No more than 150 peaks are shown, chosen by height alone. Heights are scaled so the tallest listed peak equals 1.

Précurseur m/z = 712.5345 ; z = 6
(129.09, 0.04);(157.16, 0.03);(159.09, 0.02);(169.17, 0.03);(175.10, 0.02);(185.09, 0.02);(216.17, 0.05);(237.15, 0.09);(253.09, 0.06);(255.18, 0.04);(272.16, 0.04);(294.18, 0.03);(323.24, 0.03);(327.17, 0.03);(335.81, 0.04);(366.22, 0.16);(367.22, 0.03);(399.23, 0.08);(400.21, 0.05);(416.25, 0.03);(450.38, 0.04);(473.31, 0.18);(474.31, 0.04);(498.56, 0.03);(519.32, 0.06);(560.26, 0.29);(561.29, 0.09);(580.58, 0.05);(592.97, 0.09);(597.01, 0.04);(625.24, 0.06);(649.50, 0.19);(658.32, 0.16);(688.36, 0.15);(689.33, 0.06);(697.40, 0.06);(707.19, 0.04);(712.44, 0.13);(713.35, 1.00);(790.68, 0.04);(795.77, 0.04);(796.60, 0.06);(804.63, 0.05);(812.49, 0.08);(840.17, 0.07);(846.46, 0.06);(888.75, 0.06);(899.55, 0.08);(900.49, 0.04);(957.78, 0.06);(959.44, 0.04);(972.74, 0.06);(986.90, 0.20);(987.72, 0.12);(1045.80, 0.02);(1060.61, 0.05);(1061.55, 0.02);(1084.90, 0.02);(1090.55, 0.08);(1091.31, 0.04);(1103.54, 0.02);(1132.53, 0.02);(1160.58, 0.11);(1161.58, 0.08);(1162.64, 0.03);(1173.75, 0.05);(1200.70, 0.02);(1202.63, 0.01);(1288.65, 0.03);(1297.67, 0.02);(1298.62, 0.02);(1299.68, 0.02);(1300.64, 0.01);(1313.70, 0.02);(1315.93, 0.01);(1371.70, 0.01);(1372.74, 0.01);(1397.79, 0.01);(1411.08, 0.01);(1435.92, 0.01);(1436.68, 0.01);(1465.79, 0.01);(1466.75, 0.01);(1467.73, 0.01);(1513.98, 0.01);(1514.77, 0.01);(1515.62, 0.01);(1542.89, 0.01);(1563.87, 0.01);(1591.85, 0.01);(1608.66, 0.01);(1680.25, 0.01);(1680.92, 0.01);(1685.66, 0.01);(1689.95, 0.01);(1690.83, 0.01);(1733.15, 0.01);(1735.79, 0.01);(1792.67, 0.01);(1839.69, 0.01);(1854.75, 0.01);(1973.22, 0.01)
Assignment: VHEPPREDTVPPKPVPPVPPPTQHLQPEGDVSQQSGGSPR
Chance of being right: 0.99
Modified residues: none
Chemical formula: C187H293N55O60
Share of listed intensity explained: 37%
Bond coverage: 16 of 39
Protein match: Nuclear receptor corepressor 2 (Ncor2, Q9WU42)
Protein positions: 979-1018
Organism: Mus musculus
Observed mass: 4269.163 Da
Peak annotations: 157.16 y1-H2O, 175.10 y1, 237.15 b2, 255.18 y2-NH3, 272.16 y2, 366.22 b3, 367.22 b3 isotope, 399.23 y4-NH3, 416.25 y4, 473.31 y5, 474.31 y5 isotope, 560.26 y6 or b5, 688.36 y7, 689.33 y7 isotope, 790.68 b14++, 840.17 b15++, 888.75 b16++, 957.78 b26+++, 986.90 b18++, 1061.55 b9, 1090.55 b30+++, 1160.58 b10, 1161.58 b10 isotope, 1173.75 b22-H2O++, 1371.70 b25++

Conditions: Species: Mus musculus. Experimental condition: strain: TX1072 female embryonic stem cell line or derived clone; material: embryonic stem cell nuclear extract; extract: anti-FLAG immunoprecipitation, on-bead digest. Proteins were cut into peptides with trypsin. The instrument in this experiment was Orbitrap Fusion; ions were fragmented by HCD. Expect fragment mass errors of up to 0.5 m/z.